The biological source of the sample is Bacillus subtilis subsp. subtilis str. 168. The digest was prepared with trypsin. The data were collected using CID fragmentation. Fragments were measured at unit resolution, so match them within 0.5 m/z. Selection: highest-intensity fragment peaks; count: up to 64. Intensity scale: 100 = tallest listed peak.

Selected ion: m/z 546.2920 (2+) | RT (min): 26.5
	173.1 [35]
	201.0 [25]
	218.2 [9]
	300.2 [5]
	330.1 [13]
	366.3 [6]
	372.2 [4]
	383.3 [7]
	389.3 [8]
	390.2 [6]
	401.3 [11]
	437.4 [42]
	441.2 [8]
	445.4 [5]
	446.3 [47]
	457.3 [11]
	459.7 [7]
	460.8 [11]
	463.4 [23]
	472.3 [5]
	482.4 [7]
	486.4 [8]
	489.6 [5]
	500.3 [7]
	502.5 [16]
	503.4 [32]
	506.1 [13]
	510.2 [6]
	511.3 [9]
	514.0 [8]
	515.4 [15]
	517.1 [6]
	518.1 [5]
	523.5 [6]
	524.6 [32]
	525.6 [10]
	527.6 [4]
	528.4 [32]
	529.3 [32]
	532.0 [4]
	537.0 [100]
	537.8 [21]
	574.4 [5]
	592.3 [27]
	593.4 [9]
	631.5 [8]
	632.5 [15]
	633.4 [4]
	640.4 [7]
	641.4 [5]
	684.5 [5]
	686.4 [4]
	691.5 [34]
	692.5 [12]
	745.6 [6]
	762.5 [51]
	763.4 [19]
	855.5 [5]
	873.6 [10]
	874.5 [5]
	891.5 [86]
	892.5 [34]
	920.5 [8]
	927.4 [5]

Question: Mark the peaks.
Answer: y4 (463.4); y5 (592.3); y6 (691.5); y7 (762.5); y8 (891.5); b2 (201.0); b3 (330.1); b4 (401.3); b5 (500.3); b7 (686.4); y3-17 (389.3); y4-18 (445.4); y5-18 (574.4); y8-18 (873.6); b4-18 (383.3); b5-18 (482.4); a2 (173.1); a5 (472.3); y8^2 or y4-17 (446.3); prec-18^2 (537.0); y5 iso1 (593.4); y6 iso1 (692.5); y7 iso1 (763.4); y8 iso1 (892.5)

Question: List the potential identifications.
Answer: SIEAVEGMKK
Estimated confidence: very high, 99%

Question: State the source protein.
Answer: C4-dicarboxylate transport protein (dctA, P96603), residues 407 to 416.

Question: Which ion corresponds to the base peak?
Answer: Peak at m/z 537.0, assigned prec-18^2: the whole peptide after loss of water.

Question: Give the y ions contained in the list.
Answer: y4, y5, y6, y7 and y8.